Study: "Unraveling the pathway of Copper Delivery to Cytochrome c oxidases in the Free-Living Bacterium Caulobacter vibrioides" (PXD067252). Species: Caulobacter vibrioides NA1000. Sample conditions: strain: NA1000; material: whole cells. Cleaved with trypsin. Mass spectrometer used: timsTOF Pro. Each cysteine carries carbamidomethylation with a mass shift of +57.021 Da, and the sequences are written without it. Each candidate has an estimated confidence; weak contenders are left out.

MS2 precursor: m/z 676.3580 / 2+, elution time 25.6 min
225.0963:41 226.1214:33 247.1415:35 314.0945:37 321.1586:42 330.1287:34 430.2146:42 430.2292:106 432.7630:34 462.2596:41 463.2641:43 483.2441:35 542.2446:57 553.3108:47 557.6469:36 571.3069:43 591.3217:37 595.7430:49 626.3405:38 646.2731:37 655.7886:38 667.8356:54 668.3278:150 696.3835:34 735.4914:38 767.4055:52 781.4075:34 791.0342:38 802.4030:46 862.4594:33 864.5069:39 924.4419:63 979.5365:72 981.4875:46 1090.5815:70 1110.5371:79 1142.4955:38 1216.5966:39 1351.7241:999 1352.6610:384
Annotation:
462.26,y4
483.24,b4-NH3
571.31,b5
667.84,p-NH3(2+)
781.41,y7
981.49,y9
1090.58,b10
1110.54,y10
Candidates: {"KLEEAGYVSIDK": 0.90}
Elemental formula: C60H98N14O21
Organism: Caulobacter vibrioides
Neutral mass: 1350.701 Da